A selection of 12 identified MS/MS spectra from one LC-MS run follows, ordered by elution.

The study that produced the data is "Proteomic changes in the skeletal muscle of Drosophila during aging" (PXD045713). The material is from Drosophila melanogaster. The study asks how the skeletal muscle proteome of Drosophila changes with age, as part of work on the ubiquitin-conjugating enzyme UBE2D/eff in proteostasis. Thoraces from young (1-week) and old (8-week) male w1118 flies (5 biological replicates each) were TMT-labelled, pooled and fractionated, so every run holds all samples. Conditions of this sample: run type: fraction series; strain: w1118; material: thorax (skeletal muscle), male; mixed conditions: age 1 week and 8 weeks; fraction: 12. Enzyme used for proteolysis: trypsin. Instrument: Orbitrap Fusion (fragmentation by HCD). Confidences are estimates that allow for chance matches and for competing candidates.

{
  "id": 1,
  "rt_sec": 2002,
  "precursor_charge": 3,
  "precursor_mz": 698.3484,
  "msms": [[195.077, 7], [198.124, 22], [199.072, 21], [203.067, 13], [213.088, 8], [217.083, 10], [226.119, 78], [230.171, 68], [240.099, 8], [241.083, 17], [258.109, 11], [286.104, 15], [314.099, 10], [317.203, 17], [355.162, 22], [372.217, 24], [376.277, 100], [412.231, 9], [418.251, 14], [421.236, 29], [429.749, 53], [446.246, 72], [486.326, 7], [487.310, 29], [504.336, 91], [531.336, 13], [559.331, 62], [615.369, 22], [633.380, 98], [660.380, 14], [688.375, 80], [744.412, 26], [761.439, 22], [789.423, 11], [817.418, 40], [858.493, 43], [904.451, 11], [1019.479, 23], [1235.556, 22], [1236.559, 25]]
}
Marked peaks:
- 376.28: y1 +K[TMT6plex]
- 504.34: y2 +Q
- 633.38: y3 +E
- 761.44: y4 +Q
- 858.49: y5 +P
- 429.75: y5++
- 317.20: b1 +[TMT6plex]-S
- 446.25: b2 +E
- 559.33: b3 +L
- 688.38: b4 +E
- 817.42: b5 +E
- 904.45: b6 +S
- 1019.48: b7 +D
- 1235.56: b9 +TD
- 486.33: y2-H2O
- 487.31: y2-NH3
- 615.37: y3-H2O
- 744.41: y4-NH3
- 372.22: y4-H2O++
- 421.24: y5-NH3++
- 418.25: a2
- 531.34: a3
- 660.38: a4
- 789.42: a5
- 198.12: internal PQ-CO
- 199.07: internal ES-H2O
- 203.07: internal SD
- 213.09: internal DP
- 217.08: internal ES
- 226.12: internal PQ
- 240.10: internal QE-H2O
- 258.11: internal QE
- 355.16: internal PQE
- 230.17: tag ion
- 1236.56: b9 isotope
First choice: [TMT6plex]-SELEESDTDPQEQK[TMT6plex]
P(correct): 99%
Competing matches: -
Formula: C81[13C]8H143N19[15N]2O36 | Theoretical neutral mass: 2092.0214 Da | Measured neutral mass: 2092.023 Da

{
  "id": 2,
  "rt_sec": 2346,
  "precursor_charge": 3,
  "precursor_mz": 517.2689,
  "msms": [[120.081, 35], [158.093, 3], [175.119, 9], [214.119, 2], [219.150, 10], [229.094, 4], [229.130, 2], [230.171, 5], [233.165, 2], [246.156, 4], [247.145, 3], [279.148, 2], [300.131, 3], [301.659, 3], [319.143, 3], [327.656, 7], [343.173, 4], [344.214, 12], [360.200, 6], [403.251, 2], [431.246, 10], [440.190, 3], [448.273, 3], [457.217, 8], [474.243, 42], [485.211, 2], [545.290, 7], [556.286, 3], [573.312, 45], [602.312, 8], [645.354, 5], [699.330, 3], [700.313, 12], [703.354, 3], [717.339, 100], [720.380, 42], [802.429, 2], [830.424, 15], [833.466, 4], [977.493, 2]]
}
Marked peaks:
- 175.12: y1 +R
- 246.16: y2 +A
- 360.20: y3 +N
- 474.24: y4 +N
- 573.31: y5 +V
- 720.38: y6 +F
- 833.47: y7 +I
- 344.21: b1 +[TMT6plex]-N
- 431.25: b2 +S
- 545.29: b3 +N
- 602.31: b4 +G
- 717.34: b5 +D
- 830.42: b6 +I
- 977.49: b7 +F
- 158.09: y1-NH3
- 229.13: y2-NH3
- 343.17: y3-NH3
- 457.22: y4-NH3
- 556.29: y5-NH3
- 703.35: y6-NH3
- 699.33: b5-H2O
- 700.31: b5-NH3
- 403.25: a2
- 802.43: a6
- 214.12: internal VN
- 219.15: internal FV-CO
- 229.09: internal NN
- 247.15: internal FV
- 300.13: internal NNA
- 120.08: Imm-F
- 230.17: tag ion
First choice: [TMT6plex]-NSNGDIFVNNAR
P(correct): 99%
Competing matches: -
Formula: C62[13C]4H105N20[15N]O22 | Theoretical neutral mass: 1548.7848 Da | Measured neutral mass: 1548.785 Da

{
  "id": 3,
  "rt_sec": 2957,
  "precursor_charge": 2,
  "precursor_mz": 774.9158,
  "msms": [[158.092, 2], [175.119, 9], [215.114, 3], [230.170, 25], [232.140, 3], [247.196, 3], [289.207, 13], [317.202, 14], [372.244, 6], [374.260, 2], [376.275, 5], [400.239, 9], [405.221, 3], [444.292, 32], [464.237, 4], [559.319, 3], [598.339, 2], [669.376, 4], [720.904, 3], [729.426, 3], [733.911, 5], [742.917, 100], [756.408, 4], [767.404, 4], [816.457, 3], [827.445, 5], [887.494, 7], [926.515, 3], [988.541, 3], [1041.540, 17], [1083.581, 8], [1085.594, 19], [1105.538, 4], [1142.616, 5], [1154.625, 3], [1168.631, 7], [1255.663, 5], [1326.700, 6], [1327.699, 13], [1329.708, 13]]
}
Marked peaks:
- 175.12: y1 +R
- 232.14: y2 +G
- 444.29: y4 +LV
- 559.32: y5 +D
- 729.43: y7 +AV
- 816.46: y8 +S
- 887.49: y9 +A
- 988.54: y10 +T
- 1085.59: y11 +P
- 317.20: b1 +[TMT6plex]-S
- 464.24: b2 +M[Oxidation]
- 1105.54: b9
- 158.09: y1-NH3
- 215.11: y2-NH3
- 1168.63: y12-CH4SO
- 400.24: b2-CH4SO
- 598.34: b4-CH4SO
- 669.38: b5-CH4SO
- 756.41: b6-CH4SO
- 827.45: b7-CH4SO
- 926.52: b8-CH4SO
- 1041.54: b9-CH4SO
- 1154.63: b10-CH4SO
- 289.21: a1
- 742.92: p-CH4SO++
- 230.17: tag ion
First choice: [TMT6plex]-SM[Oxidation]PTASAVDLVGR
P(correct): 99%
Competing matches: -
Formula: C62[13C]4H114N17[15N]O22S | Theoretical neutral mass: 1547.8180 Da | Measured neutral mass: 1547.817 Da

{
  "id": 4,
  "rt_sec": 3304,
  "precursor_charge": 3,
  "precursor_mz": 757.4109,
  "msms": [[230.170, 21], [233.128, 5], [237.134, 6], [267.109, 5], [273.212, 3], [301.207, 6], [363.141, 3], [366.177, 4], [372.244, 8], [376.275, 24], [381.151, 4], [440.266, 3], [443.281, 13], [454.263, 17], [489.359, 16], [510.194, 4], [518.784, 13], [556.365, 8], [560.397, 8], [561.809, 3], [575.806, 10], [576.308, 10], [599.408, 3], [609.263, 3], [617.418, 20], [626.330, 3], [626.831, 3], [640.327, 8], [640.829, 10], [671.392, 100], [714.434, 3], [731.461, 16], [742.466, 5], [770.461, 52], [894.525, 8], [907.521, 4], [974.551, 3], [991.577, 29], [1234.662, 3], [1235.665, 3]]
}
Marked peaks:
- 376.28: y1 +K[TMT6plex]
- 489.36: y2 +L
- 560.40: y3 +A
- 617.42: y4 +G
- 731.46: y5 +N
- 894.53: y6 +Y
- 991.58: y7 +P
- 1234.66: y9 +NE
- 301.21: b1 +[TMT6plex]-A
- 372.24: b2 +A
- 443.28: b3 +A
- 556.37: b4 +L
- 671.39: b5 +D
- 770.46: b6 +V
- 907.52: b7 +H
- 454.26: b7++
- 518.78: b8++ +E
- 575.81: b9++ +N
- 640.33: b10++ +E
- 599.41: y4-H2O
- 714.43: y5-NH3
- 974.55: y7-NH3
- 273.21: a1
- 742.47: a6
- 237.13: internal VH
- 267.11: internal HE
- 363.14: internal HEN-H2O
- 366.18: internal VHE
- 381.15: internal HEN
- 510.19: internal HENE
- 230.17: tag ion
- 576.31: b9++ isotope
- 640.83: b10++ isotope
- 1235.67: y9 isotope
First choice: [TMT6plex]-AAALDVHENEPYNGALK[TMT6plex]
P(correct): 99%
Competing matches: -
Formula: C95[13C]8H162N24[15N]2O31 | Theoretical neutral mass: 2269.2108 Da | Measured neutral mass: 2269.211 Da

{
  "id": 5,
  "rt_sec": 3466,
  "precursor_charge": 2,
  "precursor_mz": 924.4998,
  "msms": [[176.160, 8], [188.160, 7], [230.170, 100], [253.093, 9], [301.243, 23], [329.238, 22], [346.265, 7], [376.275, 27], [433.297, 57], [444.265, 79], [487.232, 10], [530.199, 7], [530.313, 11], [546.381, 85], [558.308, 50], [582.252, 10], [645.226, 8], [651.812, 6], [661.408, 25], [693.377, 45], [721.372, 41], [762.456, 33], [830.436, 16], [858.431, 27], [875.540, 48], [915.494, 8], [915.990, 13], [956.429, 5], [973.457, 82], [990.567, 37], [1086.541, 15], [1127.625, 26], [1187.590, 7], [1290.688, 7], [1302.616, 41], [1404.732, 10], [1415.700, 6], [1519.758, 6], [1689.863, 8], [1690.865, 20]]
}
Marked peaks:
- 376.28: y1 +K[TMT6plex]
- 433.30: y2 +G
- 546.38: y3 +I
- 661.41: y4 +D
- 762.46: y5 +T
- 875.54: y6 +L
- 990.57: y7 +D
- 1127.63: y8 +H
- 1290.69: y9 +Y
- 1404.73: y10 +N
- 1519.76: y11 +D
- 329.24: b1 +[TMT6plex]-V
- 444.27: b2 +D
- 558.31: b3 +N
- 721.37: b4 +Y
- 858.43: b5 +H
- 973.46: b6 +D
- 487.23: b6++
- 1086.54: b7 +L
- 1187.59: b8 +T
- 1302.62: b9 +D
- 651.81: b9++
- 1415.70: b10 +I
- 956.43: b6-NH3
- 301.24: a1
- 530.31: a3
- 693.38: a4
- 830.44: a5
- 915.49: p-H2O++
- 915.99: p-NH3++
- 253.09: internal HD
- 530.20: internal DNYH
- 230.17: tag ion
First choice: [TMT6plex]-VDNYHDLTDIGK[TMT6plex]
P(correct): 99%
Competing matches: -
Formula: C76[13C]8H132N18[15N]2O26 | Theoretical neutral mass: 1846.9831 Da | Measured neutral mass: 1846.985 Da

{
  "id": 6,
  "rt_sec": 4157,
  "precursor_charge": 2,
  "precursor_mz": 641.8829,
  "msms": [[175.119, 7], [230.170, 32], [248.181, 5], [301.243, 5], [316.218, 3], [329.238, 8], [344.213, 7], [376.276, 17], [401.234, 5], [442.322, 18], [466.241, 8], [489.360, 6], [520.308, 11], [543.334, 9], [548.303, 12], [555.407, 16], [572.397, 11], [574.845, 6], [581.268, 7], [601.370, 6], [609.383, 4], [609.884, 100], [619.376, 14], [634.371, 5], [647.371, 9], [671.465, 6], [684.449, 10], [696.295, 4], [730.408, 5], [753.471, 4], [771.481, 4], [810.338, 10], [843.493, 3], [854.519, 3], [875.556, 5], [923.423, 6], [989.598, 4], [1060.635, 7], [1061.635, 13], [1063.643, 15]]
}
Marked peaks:
- 376.28: y1 +K[TMT6plex]
- 489.36: y2 +L
- 344.21: b1 +[TMT6plex]-N
- 401.23: b2 +G
- 548.30: b3 +F
- 647.37: b4 +V
- 572.40: y3-CH4SO
- 671.47: y4-CH4SO
- 875.56: y6-CH4SO
- 730.41: b5-CH4SO
- 843.49: b6-CH4SO
- 316.22: a1
- 520.31: a3
- 619.38: a4
- 609.88: p-CH4SO++
- 230.17: tag ion
First choice: [TMT6plex]-NGFVM[Oxidation]LK[TMT6plex]
P(correct): 99%
Competing matches: -
Formula: C53[13C]8H101N11[15N]2O14S | Theoretical neutral mass: 1281.7521 Da | Measured neutral mass: 1281.751 Da
Likely co-fragmented peptide: [TMT6plex]-VLIESTELNDDQYR (3+), giving y1 175.12, b2 442.32, y3 466.24, b3 555.41, y4 581.27, b4 684.45, y5 696.30, b5 771.48, y6 810.34, y7 923.42

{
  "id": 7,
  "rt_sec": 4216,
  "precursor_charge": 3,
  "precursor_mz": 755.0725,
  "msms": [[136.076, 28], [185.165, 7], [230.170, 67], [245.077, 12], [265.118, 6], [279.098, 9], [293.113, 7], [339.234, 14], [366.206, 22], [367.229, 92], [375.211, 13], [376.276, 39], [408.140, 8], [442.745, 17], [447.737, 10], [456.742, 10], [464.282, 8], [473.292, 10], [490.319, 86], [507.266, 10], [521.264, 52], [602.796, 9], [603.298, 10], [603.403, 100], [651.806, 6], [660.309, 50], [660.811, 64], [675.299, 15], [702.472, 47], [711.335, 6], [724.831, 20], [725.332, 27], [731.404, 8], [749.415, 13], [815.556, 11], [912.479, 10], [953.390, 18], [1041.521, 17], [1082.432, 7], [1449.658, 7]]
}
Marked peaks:
- 376.28: y1 +K[TMT6plex]
- 490.32: y2 +N
- 603.40: y3 +L
- 702.47: y4 +V
- 815.56: y5 +L
- 367.23: b1 +[TMT6plex]-H
- 464.28: b2 +P
- 749.42: b5 +PST
- 375.21: b5++
- 912.48: b6 +Y
- 456.74: b6++
- 1041.52: b7 +E
- 521.26: b7++
- 602.80: b8++ +Y
- 660.31: b9++ +D
- 724.83: b10++ +E
- 473.29: y2-NH3
- 731.40: b5-H2O
- 366.21: b5-H2O++
- 447.74: b6-H2O++
- 339.23: a1
- 245.08: internal DE
- 265.12: internal TY
- 279.10: internal YD
- 293.11: internal YE
- 408.14: internal EYD
- 675.30: internal PPSTYE
- 136.08: Imm-Y
- 230.17: tag ion
- 603.30: b8++ isotope
- 660.81: b9++ isotope
- 725.33: b10++ isotope
First choice: [TMT6plex]-HPPSTYEYDELVLNK[TMT6plex]
P(correct): 99%
Competing matches: -
Formula: C98[13C]8H161N21[15N]2O31 | Theoretical neutral mass: 2262.1938 Da | Measured neutral mass: 2262.196 Da

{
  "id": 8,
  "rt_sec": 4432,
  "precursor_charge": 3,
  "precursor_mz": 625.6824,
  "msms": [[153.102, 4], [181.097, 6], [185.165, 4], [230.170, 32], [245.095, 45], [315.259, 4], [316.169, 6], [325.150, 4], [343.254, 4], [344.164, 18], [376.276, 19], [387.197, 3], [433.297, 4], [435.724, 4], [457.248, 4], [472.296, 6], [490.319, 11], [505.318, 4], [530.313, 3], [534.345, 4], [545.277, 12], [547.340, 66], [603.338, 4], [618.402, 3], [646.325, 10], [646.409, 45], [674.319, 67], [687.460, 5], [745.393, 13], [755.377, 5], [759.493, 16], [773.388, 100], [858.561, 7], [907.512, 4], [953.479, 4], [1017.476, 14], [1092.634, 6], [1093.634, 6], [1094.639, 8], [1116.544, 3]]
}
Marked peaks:
- 376.28: y1 +K[TMT6plex]
- 490.32: y2 +N
- 547.34: y3 +G
- 646.41: y4 +V
- 759.49: y5 +L
- 858.56: y6 +V
- 545.28: b3 +[TMT6plex]-DAE
- 674.32: b4 +E
- 773.39: b5 +V
- 1017.48: b7 +PM[Oxidation]
- 1116.54: b8 +V
- 530.31: y3-NH3
- 755.38: b5-H2O
- 953.48: b7-CH4SO
- 646.33: a4
- 745.39: a5
- 245.10: internal PM[Oxidation]
- 344.16: internal VPM[Oxidation]
- 457.25: internal PM[Oxidation]VL
- 230.17: tag ion
First choice: [TMT6plex]-DAEEVPM[Oxidation]VLVGNK[TMT6plex]
P(correct): 99%
Competing matches: -
Formula: C76[13C]8H141N17[15N]2O26S | Theoretical neutral mass: 1874.0225 Da | Measured neutral mass: 1874.025 Da

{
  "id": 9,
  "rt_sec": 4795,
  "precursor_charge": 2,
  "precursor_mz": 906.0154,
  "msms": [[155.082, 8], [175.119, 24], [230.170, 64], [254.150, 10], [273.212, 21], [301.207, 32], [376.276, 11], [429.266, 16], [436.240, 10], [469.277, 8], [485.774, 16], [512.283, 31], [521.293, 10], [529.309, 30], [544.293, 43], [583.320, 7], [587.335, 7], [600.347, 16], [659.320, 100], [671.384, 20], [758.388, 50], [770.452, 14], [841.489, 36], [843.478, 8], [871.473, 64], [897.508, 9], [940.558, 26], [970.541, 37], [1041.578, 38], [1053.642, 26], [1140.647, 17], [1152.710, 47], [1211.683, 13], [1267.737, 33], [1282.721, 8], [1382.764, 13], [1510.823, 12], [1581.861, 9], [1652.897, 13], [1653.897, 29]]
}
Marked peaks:
- 175.12: y1 +R
- 529.31: y5
- 600.35: y6 +A
- 671.38: y7 +A
- 770.45: y8 +V
- 841.49: y9 +A
- 940.56: y10 +V
- 1053.64: y11 +L
- 1152.71: y12 +V
- 1267.74: y13 +D
- 1382.76: y14 +D
- 1510.82: y15 +Q
- 301.21: b1 +[TMT6plex]-A
- 429.27: b2 +Q
- 544.29: b3 +D
- 659.32: b4 +D
- 758.39: b5 +V
- 871.47: b6 +L
- 970.54: b7 +V
- 1041.58: b8 +A
- 1140.65: b9 +V
- 1211.68: b10 +A
- 1282.72: b11 +A
- 512.28: y5-NH3
- 583.32: y6-NH3
- 273.21: a1
- 843.48: a6
- 897.51: p-NH3++
- 155.08: internal PG
- 254.15: internal PGV
- 230.17: tag ion
First choice: [TMT6plex]-AQDDVLVAVAAPGVTR
P(correct): 99%
Competing matches: -
Formula: C76[13C]4H136N21[15N]O25 | Theoretical neutral mass: 1810.0152 Da | Measured neutral mass: 1810.016 Da

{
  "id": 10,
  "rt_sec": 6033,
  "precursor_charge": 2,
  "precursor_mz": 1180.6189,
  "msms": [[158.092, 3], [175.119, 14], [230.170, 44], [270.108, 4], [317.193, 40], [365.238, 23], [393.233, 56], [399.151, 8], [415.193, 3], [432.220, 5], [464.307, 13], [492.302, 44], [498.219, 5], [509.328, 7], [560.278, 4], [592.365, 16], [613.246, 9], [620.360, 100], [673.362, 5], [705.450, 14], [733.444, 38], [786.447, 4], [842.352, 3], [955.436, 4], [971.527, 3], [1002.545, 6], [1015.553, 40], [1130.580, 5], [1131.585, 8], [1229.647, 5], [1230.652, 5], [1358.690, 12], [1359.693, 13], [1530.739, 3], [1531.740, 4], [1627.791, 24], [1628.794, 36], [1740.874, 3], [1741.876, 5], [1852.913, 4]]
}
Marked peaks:
- 175.12: y1 +R
- 317.19: y3 +AA
- 432.22: y4 +D
- 560.28: y5 +Q
- 673.36: y6 +L
- 786.45: y7 +L
- 1015.55: y9 +TQ
- 1130.58: y10 +D
- 1229.65: y11 +V
- 1358.69: y12 +E
- 1530.74: y14 +GD
- 1627.79: y15 +P
- 1740.87: y16 +L
- 393.23: b1 +[TMT6plex]-Y
- 492.30: b2 +V
- 620.36: b3 +Q
- 733.44: b4 +L
- 1002.55: b7 +PGD
- 1131.59: b8 +E
- 1230.65: b9 +V
- 158.09: y1-NH3
- 415.19: y4-NH3
- 365.24: a1
- 464.31: a2
- 592.37: a3
- 705.45: a4
- 270.11: internal PGD
- 399.15: internal PGDE
- 498.22: internal PGDEV
- 613.25: internal PGDEVD
- 230.17: tag ion
- 1359.69: y12 isotope
- 1531.74: y14 isotope
- 1628.79: y15 isotope
- 1741.88: y16 isotope
First choice: [TMT6plex]-YVQLPGDEVDTQLLQDAAR
P(correct): 99%
Competing matches: -
Formula: C100[13C]4H167N26[15N]O35 | Theoretical neutral mass: 2359.2222 Da | Measured neutral mass: 2359.223 Da

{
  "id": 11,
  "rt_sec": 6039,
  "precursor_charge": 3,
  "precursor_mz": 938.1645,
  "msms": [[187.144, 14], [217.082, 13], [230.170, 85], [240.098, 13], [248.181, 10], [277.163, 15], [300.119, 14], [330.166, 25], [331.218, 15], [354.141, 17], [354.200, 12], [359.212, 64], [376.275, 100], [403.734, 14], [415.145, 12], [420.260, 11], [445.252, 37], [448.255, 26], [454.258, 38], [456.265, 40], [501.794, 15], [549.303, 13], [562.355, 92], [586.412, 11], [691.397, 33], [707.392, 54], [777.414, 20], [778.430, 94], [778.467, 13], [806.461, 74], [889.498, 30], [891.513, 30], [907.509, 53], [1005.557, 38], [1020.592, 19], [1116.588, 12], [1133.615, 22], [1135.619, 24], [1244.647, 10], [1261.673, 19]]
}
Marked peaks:
- 376.28: y1 +K[TMT6plex]
- 562.36: y2 +W
- 691.40: y3 +E
- 778.43: y4 +S
- 891.51: y5 +L
- 1005.56: y6 +N
- 1133.62: y7 +Q
- 1261.67: y8 +Q
- 359.21: b1 +[TMT6plex]-E
- 456.27: b2 +P
- 707.39: b5 +PPG
- 806.46: b6 +V
- 907.51: b7 +T
- 1020.59: b8 +I
- 1135.62: b9 +D
- 1116.59: y7-NH3
- 1244.65: y8-NH3
- 889.50: b7-H2O
- 331.22: a1
- 778.47: a6
- 217.08: internal DT
- 330.17: internal TID
- 448.26: internal PPPGV
- 549.30: internal PPPGVT
- 230.17: tag ion
First choice: [TMT6plex]-EPPPGVTIDTESVQQNLSEWK[TMT6plex]
P(correct): 99%
Competing matches: -
Formula: C119[13C]8H200N28[15N]2O41 | Theoretical neutral mass: 2811.4696 Da | Measured neutral mass: 2811.472 Da

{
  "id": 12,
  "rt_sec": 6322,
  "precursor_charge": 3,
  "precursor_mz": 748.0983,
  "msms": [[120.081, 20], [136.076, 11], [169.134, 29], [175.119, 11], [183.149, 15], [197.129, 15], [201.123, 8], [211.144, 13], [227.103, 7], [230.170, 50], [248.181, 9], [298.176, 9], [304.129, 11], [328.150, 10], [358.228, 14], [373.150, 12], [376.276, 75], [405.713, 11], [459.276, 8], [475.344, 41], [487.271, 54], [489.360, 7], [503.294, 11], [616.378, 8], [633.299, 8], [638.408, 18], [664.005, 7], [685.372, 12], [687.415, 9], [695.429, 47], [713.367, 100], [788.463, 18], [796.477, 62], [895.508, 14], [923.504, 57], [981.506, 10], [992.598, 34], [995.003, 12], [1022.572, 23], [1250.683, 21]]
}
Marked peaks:
- 376.28: y1 +K[TMT6plex]
- 475.34: y2 +V
- 638.41: y3 +Y
- 695.43: y4 +G
- 796.48: y5 +T
- 992.60: y7 +PV
- 358.23: b1 +[TMT6plex]-Q
- 487.27: b2 +E
- 713.37: b4 +PE
- 923.50: b6 +PL
- 1022.57: b7 +V
- 1250.68: b9 +LD
- 459.28: a2
- 685.37: a4
- 895.51: a6
- 169.13: internal PV-CO
- 183.15: internal PL-CO
- 197.13: internal PV
- 201.12: internal VT
- 211.14: internal PL
- 227.10: internal EP
- 298.18: internal PVT
- 136.08: Imm-Y
- 230.17: tag ion
First choice: [TMT6plex]-QEPEPLVLDPVTGYVK[TMT6plex]
P(correct): 99%
Competing matches: -
Formula: C98[13C]8H170N20[15N]2O30 | Theoretical neutral mass: 2241.2662 Da | Measured neutral mass: 2241.273 Da